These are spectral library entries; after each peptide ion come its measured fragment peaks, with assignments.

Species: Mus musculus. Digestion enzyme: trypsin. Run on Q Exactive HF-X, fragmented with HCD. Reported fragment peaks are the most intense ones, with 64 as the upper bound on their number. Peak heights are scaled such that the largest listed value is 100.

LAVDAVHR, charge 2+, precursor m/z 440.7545
70.066 14
72.081 63 imm. V
74.061 4
84.045 3
84.081 4
86.097 100 imm. L/I
102.055 4
110.071 6 imm. H
120.081 15
129.103 4
130.086 2
131.081 3
136.075 2
143.118 17 internal AV-CO
147.112 2
157.133 73 a2+
158.092 2 y1-NH3+
169.060 2
169.097 2
169.133 5
170.092 3
171.112 9 internal AV
175.119 31 y1+
183.149 8
185.128 80 b2+
185.165 3
187.107 5 internal VD-CO
198.086 2
199.180 4
201.123 12
211.143 5
213.159 2
215.102 10 internal VD
216.099 2
217.180 4
229.117 5
233.132 11 y4-NH3++
239.174 4
241.645 4 y4++
252.144 2
284.195 2 b3+
286.139 8 internal AVD
295.150 5 y2-NH3+
299.159 8 y5++
312.177 14 y2+
327.129 2
339.686 2 y6-H2O++
348.693 23 y6++
355.195 2
357.176 3 internal AVDA
384.211 10 y7++
389.249 2
394.161 2
399.223 2 b4+
411.245 11 y3+
437.779 6
482.283 34 y4+
517.344 3
536.317 3
597.309 43 y5+
619.357 5
664.414 5
696.378 25 y6+
767.412 7 y7+
Probability: 0.99